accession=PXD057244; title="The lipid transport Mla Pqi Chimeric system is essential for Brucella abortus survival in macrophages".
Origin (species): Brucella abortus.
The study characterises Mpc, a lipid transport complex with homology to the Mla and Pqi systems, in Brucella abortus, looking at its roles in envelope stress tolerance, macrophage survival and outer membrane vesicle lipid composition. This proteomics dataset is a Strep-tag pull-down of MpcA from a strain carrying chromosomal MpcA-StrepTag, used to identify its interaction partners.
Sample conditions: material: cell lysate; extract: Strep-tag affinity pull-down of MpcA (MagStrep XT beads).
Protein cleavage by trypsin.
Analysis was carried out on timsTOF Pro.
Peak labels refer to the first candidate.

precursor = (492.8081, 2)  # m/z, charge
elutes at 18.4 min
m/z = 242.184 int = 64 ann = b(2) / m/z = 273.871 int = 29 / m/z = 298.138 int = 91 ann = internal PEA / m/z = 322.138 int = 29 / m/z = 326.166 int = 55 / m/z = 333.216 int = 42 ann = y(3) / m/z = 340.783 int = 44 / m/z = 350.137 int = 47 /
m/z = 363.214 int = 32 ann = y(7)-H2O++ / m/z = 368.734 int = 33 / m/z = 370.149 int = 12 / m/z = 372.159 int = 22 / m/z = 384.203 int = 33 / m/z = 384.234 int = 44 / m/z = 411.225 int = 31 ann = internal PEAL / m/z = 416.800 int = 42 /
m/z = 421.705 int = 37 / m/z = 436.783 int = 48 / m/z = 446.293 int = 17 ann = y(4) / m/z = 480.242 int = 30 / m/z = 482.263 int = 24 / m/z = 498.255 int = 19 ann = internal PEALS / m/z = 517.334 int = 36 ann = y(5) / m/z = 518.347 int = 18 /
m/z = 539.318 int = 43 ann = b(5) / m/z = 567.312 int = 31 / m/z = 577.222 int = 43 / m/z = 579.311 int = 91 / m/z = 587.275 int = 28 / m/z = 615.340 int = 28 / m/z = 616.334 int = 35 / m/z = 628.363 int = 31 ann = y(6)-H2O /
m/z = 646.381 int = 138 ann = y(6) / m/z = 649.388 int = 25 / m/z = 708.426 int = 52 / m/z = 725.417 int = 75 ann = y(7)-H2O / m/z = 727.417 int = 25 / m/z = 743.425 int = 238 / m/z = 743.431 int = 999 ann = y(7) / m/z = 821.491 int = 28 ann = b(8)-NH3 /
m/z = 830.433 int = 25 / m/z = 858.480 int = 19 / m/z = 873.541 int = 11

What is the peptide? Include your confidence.
LKPEALSVK
Estimated confidence: 99%
Close rivals: none in contention

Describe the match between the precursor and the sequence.
Using the theoretical m/z of 492.8080, one obtains an error of +0.1 ppm.

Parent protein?
UvrABC system protein A (uvrA, P0C0Z2), residues 435 to 443.